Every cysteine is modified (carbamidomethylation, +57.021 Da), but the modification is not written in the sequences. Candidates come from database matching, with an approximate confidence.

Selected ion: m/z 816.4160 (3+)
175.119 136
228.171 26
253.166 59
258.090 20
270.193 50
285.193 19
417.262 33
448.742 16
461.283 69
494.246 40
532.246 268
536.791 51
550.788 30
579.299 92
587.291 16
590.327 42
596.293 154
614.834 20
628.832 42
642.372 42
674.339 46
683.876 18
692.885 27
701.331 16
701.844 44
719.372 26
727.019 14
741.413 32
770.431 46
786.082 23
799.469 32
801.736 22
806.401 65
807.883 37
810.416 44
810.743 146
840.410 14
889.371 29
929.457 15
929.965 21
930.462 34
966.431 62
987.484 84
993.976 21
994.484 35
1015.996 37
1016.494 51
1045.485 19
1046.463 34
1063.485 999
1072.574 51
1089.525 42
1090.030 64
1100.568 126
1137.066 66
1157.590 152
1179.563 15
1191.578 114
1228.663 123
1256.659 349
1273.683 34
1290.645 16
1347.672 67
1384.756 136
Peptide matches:
1. IRFPQQCGIGVKPCSEEGTKR	99%
Modifications: only the fixed ones; Intensity explained: 92%; Organism: Photorhabdus laumondii; Residues the ladder does not order: I1-R2, P4-Q5, G18-K20
Assignments:
175.119 136 y1
228.171 26 internal-VK
253.166 59 b2-17
258.090 20 internal-PC
270.193 50 b2
285.193 19 internal-GVK
417.262 33 b3
448.742 16 none
461.283 69 y4
494.246 40 b8^2
532.246 268 y9^2
536.791 51 none
550.788 30 b9^2
579.299 92 b10^2
587.291 16 y10-18^2
590.327 42 y5
596.293 154 y10^2
614.834 20 none
628.832 42 b11^2
642.372 42 b5
674.339 46 y12^2
683.876 18 b12-18^2
692.885 27 b12^2
701.331 16 none
701.844 44 none
719.372 26 y6
727.019 14 none
741.413 32 b13^2
770.431 46 b6
786.082 23 none
799.469 32 none
801.736 22 none
806.401 65 y7
807.883 37 none
810.416 44 parent-18^3
810.743 146 parent-17^3
840.410 14 none
889.371 29 none
929.457 15 b16^2
929.965 21 b16^2 isotope
930.462 34 b7
966.431 62 y8
987.484 84 b8
993.976 21 b17^2
994.484 35 b17^2 isotope
1015.996 37 y18^2
1016.494 51 y18^2 isotope
1045.485 19 none
1046.463 34 y9-17
1063.485 999 y9
1072.574 51 a9
1089.525 42 y19^2
1090.030 64 y19^2 isotope
1100.568 126 b9
1137.066 66 b20^2
1157.590 152 b10
1179.563 15 none
1191.578 114 y10
1228.663 123 a11
1256.659 349 b11
1273.683 34 none
1290.645 16 y11
1347.672 67 y12
1384.756 136 b12

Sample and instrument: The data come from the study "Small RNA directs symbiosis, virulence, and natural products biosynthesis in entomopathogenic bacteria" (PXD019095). The sample was taken from Photorhabdus laumondii. Protease used: trypsin. Run on Q Exactive.